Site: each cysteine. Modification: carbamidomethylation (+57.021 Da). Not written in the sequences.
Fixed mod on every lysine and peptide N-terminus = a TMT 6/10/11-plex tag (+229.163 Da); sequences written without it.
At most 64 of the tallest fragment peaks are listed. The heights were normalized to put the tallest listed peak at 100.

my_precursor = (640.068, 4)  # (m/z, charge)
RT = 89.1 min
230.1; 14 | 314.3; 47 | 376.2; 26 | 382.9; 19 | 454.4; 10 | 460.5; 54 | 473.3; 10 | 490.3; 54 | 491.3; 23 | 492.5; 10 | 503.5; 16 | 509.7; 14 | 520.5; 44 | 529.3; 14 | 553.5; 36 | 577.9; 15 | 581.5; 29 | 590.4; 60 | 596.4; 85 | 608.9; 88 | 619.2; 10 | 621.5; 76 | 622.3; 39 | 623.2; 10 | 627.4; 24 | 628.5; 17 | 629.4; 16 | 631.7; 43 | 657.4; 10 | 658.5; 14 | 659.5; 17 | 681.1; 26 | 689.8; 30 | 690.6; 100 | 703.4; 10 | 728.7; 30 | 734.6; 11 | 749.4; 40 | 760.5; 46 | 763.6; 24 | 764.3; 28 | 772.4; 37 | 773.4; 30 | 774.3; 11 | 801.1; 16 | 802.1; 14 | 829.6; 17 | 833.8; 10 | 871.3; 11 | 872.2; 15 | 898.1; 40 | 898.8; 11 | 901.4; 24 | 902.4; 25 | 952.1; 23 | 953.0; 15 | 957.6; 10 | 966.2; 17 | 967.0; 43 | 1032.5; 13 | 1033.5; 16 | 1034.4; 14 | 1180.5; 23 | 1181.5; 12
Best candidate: WLQDEMFHSDFQHHNK
P(correct): 99%
PTMs: only the fixed ones | Molecular formula: C110[13C]8H167N29[15N]2O31S | Theoretical neutral mass: 2556.2374 Da | Explained intensity: 35% | Cleavages seen: 14 of 15 | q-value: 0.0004 | Precursor neutral mass: 2556.243 Da
Marked peaks:
621.5	y8++
490.3	y2
460.5	y9+++
314.3	y3++
520.5	y6++
772.4	b4
689.8	y9++
764.3	y4
376.2	y1
763.6	y10++
901.4	b5
627.4	y3
491.3	y2 13C
382.9	y4++
966.2	b13++
577.9	y7++
529.3	b2
1032.5	b6
473.3	y2-NH3
833.8	b11++
657.4	b3

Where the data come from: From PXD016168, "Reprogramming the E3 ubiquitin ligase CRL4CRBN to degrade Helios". The sample originates from Homo sapiens. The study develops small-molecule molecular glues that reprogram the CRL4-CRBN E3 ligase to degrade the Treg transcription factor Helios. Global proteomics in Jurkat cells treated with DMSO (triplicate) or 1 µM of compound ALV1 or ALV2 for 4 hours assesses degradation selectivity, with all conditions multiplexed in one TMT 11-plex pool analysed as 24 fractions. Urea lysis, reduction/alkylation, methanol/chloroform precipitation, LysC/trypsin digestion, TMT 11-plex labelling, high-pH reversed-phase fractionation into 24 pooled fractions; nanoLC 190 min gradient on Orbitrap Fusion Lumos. Conditions of this sample: run type: fraction series; strain: Jurkat; material: cells; health: T-cell acute lymphoblastic leukemia cell line; time: 4 hours; tmt channels: vehicle (DMSO) x3, ALV1 1 µM, ALV2 1 µM; fraction: 1. The proteins had been digested by trypsin. Fragmentation was carried out by CID, with Orbitrap Fusion Lumos as the instrument. The fragment scans are low resolution (about ±0.5 m/z).